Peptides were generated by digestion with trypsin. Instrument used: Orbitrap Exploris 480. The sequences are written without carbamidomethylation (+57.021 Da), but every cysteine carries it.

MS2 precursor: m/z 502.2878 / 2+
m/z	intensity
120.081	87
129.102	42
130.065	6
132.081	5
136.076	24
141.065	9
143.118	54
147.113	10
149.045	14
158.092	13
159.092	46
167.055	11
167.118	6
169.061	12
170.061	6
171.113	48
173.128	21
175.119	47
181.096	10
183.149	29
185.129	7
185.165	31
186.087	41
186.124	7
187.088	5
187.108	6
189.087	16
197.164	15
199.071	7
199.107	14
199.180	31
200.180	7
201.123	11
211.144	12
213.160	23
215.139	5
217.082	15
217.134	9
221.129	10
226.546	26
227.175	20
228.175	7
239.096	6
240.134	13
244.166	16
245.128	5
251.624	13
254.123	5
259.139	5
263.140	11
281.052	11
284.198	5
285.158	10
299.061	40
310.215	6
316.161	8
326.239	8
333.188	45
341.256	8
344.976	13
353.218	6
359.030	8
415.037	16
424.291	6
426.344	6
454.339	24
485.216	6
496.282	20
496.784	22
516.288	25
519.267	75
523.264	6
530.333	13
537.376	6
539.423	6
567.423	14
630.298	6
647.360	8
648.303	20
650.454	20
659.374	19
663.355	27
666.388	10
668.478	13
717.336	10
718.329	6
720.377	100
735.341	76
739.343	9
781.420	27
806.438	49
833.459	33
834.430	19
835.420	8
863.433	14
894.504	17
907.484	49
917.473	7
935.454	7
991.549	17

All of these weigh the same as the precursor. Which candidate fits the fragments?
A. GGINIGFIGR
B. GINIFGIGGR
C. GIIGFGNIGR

Choice C (GIIGFGNIGR).

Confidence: almost certain, 99%
Fragment annotation: [(120.08, "imm(F)"), (143.12, "a2"), (158.09, "y1-NH3"), (171.11, "b2"), (175.12, "y1"), (284.20, "b3"), (285.16, "int. GNI"), (516.29, "y5"), (663.36, "y6"), (720.38, "y7"), (833.46, "y8")]